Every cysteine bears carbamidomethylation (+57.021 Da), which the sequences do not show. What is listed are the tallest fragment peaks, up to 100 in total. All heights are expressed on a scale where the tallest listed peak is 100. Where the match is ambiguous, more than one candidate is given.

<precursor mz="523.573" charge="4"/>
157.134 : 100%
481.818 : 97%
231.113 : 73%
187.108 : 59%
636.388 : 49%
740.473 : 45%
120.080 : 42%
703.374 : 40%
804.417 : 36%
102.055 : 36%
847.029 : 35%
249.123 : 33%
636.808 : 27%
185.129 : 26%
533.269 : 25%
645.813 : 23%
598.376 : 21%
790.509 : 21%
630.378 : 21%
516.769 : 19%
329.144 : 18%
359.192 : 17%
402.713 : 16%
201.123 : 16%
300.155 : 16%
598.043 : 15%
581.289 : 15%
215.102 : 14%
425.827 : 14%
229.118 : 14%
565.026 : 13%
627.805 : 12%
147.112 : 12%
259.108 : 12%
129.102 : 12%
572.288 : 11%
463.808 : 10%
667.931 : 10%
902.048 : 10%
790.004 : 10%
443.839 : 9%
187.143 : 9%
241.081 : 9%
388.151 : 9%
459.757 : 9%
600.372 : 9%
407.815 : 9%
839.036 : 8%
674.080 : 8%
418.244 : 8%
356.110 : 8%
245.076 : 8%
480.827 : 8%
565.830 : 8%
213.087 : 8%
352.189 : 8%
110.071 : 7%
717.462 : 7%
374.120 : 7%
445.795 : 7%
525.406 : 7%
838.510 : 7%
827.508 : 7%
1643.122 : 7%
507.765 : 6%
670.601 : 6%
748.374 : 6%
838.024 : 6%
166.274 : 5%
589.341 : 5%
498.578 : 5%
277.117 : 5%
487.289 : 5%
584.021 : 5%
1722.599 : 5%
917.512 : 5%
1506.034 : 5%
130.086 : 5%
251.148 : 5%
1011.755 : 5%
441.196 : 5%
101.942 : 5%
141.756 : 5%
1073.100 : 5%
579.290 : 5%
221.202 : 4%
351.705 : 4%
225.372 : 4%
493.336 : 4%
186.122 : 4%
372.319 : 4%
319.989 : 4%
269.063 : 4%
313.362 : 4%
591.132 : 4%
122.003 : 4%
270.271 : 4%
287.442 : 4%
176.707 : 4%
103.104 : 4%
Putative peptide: ALDVNVALRKIANLLKPDK
Confidence: 99%
Could also be: none
Mods: none; Elemental formula: C94H167N27O26; Backbone bonds with an ion: 11 of 18; Protein: Retinol-binding protein 1 (RBP1, P09455); Residues: 23-41; Species: Homo sapiens; Measured neutral mass: 2090.263 Da
Ion assignments: 147.112: y1, 359.192: y3, 487.289: y4, 600.372: y5, 827.508: y7, 740.473: y13(2+), 790.004: y14(2+), 847.029: y15(2+), 565.026: y15(3+), 598.043: y16(3+), 636.388: y17(3+), 674.080: y18(3+), 185.129: b2, 300.155: b3, 129.102: y1-H2O, 130.086: y1-NH3, 838.024: y15-H2O(2+), 838.510: y15-NH3(2+), 157.134: a2, 329.144: DVN internal, 598.376: y16(3+)+i

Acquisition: Sampled organism(s): Homo sapiens. The enzyme used for digestion was trypsin. Precursors were fragmented using HCD.